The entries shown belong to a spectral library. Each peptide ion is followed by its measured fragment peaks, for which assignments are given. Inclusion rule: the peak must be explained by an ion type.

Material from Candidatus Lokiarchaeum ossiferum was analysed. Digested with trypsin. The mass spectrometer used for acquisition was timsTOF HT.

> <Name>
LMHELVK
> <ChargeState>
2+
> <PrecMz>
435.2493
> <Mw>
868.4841
313.18 (5) [y5(2+)]
342.21 (3) [int ELV]
359.27 (12) [y3]
364.18 (5) [b3-H2O]
382.19 (23) [b3]
398.15 (23) [int MHE]
479.26 (18) [int HELV]
483.24 (4) [a4]
488.31 (15) [y4]
511.23 (29) [b4]
606.31 (3) [b5-H2O]
624.32 (28) [b5]
625.37 (100) [y5]
723.39 (4) [b6]
756.41 (33) [y6]
//
Confidence in the match: very high, 99%

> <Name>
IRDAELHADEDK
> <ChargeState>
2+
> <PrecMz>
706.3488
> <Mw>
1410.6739
385.22 (20) [b3]
391.18 (18) [y3]
506.20 (24) [y4]
575.78 (21) [b10(2+)]
577.24 (8) [y5]
585.30 (22) [b5]
633.30 (100) [b11(2+)]
670.39 (5) [a6]
697.34 (40) [p-H2O(2+)]
698.39 (15) [b6]
714.30 (13) [y6]
827.39 (19) [y7]
835.44 (16) [b7]
1021.52 (10) [b9]
1150.54 (8) [b10]
//
Confidence in the match: very high, 99%